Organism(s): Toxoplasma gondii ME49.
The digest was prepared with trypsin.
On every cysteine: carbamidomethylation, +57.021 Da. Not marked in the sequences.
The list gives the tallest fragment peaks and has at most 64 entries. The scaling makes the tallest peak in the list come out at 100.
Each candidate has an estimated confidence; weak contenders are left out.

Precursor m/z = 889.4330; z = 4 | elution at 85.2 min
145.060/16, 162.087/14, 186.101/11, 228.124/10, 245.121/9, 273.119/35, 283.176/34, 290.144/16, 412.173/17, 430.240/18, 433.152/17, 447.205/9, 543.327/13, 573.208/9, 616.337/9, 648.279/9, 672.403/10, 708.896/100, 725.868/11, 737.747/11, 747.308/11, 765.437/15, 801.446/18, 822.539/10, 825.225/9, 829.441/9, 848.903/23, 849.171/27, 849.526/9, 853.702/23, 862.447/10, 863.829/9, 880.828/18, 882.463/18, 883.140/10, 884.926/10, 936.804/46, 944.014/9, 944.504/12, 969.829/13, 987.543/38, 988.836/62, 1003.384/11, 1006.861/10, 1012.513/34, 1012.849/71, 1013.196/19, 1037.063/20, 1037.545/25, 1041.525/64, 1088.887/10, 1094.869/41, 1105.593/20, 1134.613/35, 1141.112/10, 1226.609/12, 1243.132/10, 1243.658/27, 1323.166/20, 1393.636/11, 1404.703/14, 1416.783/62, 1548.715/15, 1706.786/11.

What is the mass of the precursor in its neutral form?
3553.703 Da. Working: subtract the proton mass 1.00728 from the m/z, then multiply by 4.

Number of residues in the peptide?
Length: 33 residues.

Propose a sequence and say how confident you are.
#1 SGQCSAGVYCGFAHSVDELLPGKFSVEEIAALR [confident, 99%]

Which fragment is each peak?
708.896: y13^2+; 1012.849: y28^3+ isotope; 1041.525: y29^3+; 988.836: y27^3+; 1416.783: y13; 936.804: y25^3+; 1094.869: y30^3+; 987.543: y9; 273.119: b3; 1134.613: y10; 283.176: internal PGK; 1012.513: y28^3+; 1037.063: y19^2+; 1105.593: y20^2+; 1323.166: y24^2+; 801.446: y7; 433.152: b4; 145.060: b2; 765.437: y14^2+; 1404.703: y25^2+; 969.829: y26^3+; 747.308: b8; 1141.112: y21^2+; 672.403: y6; 884.926: parent-H2O^4+; 245.121: a3; 944.014: y17^2+; 573.208: b6-H2O

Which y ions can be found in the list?
y6, y7, y9, y10, y13, y14, y17, y19, y20, y21, y24, y25, y26, y27, y28, y29 and y30.

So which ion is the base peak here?
m/z 708.896 represents y13^2+, namely the last 13 residues (PGKFSVEEIAALR), charge 2+.

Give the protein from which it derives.
Zinc finger (CCCH type) motif-containing protein (TGME49_268570, S8GIG3), residues 143 to 175.